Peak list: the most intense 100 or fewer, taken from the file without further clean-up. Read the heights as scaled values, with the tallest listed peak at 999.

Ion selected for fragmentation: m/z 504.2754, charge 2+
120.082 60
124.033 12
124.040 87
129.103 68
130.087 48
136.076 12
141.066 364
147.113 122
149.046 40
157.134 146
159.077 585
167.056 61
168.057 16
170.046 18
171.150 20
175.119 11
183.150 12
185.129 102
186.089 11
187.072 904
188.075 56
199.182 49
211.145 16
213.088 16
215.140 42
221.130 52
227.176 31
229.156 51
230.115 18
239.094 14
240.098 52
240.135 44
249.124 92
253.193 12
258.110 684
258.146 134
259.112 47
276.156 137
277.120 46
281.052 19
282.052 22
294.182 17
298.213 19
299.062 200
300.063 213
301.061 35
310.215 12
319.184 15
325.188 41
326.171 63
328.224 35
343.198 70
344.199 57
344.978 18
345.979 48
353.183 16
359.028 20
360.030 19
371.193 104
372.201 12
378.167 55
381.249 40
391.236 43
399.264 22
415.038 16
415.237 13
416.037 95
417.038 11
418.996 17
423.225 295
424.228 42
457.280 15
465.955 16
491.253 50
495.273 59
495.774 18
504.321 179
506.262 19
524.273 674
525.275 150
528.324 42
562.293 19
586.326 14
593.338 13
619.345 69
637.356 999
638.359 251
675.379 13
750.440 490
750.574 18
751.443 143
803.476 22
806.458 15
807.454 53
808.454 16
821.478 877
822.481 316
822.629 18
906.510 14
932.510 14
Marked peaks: 147.113: y1 +K, 276.156: y2 +E, 423.225: y3 +F, 524.273: y4 +T, 637.356: y5 +I, 319.184: y5 2+, 750.440: y6 +L, 821.478: y7 +A, 187.072: b2 +GQ[Deamidated], 258.110: b3 +A, 371.193: b4 +L, 129.103: y1-H2O, 130.087: y1-NH3, 258.146: y2-H2O, 506.262: y4-H2O, 619.345: y5-H2O, 932.510: y8-H2O, 170.046: b2-NH3, 240.098: b3-H2O, 353.183: b4-H2O, 159.077: a2, 230.115: a3, 343.198: a4, 495.273: parent-H2O 2+, 157.134: internal AL-CO, 185.129: internal AL, 199.182: internal LI-CO, 215.140: internal IT, 221.130: internal TF-CO, 227.176: internal LI, 249.124: internal TF, 277.120: internal FE, 298.213: internal ALI, 310.215: internal LIT-H2O, 328.224: internal LIT, 378.167: internal TFE, 399.264: internal ALIT, 491.253: internal ITFE, 120.082: F immonium, 188.075: b2 13C, 259.112: b3 13C, 424.228: y3 13C, 495.774: parent-H2O 2+ 13C, 525.275: y4 13C, 638.359: y5 13C, 751.443: y6 13C, 822.481: y7 13C
First choice: GQ[Deamidated]ALITFEK
Confidence in the match: very high, 99%
PTMs: deamidation on Q2 | Theoretical neutral mass: 1006.5335 Da | Mass error: +2.7 ppm | Intensity explained: 78% | Bond coverage: 7 of 8 | Taxon: Homo sapiens

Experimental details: This one is from Homo sapiens. The peptides result from digestion with trypsin. Fragmentation mode: HCD.